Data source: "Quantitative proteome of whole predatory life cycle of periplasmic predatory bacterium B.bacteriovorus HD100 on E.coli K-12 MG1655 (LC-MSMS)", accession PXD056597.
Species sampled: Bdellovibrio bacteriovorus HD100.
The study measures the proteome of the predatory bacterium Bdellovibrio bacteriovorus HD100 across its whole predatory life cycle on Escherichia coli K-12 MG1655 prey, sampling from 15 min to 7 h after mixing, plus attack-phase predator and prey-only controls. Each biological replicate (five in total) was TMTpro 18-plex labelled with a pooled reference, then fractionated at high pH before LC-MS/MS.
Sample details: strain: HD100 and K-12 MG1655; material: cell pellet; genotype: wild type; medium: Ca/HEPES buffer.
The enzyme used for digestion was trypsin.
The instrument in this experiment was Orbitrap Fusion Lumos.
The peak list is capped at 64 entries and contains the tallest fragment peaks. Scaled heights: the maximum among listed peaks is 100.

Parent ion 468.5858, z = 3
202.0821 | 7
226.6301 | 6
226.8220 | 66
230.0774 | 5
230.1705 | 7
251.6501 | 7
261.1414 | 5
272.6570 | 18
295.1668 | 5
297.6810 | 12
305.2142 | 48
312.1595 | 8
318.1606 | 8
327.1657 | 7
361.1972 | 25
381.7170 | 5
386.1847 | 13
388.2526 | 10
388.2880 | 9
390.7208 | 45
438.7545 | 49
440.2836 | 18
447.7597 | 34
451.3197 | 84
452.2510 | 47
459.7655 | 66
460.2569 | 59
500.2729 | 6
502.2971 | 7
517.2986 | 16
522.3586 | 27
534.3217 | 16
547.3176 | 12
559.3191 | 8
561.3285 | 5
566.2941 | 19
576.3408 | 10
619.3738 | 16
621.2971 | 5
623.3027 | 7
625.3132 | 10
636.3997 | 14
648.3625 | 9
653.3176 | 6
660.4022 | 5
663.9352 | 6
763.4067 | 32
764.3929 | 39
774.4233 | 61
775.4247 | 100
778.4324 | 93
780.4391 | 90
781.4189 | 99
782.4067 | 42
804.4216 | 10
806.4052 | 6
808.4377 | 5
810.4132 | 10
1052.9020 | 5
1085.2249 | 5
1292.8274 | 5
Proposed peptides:
* [TMTpro]-M[Oxidation]NSDNAK[TMTpro] - 90%
Mods: a TMTpro tag on the N-terminus, oxidation on M1 and a TMTpro tag on K7
Chemical formula: C45[13C]14H100N12[15N]4O20S
Error: -1.1 ppm
Cleavages seen: 5 of 6
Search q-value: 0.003
Observed mass: 1402.736 Da
Residues the ladder does not order: S3-D4
Labelled peaks:
- y1, 451.32
- intact tag, 305.21
- b1, 452.25
- y2, 522.36
- b2, 566.29
- y3-NH3, 619.37
- y3, 636.40
- b2-CH4SO, 502.30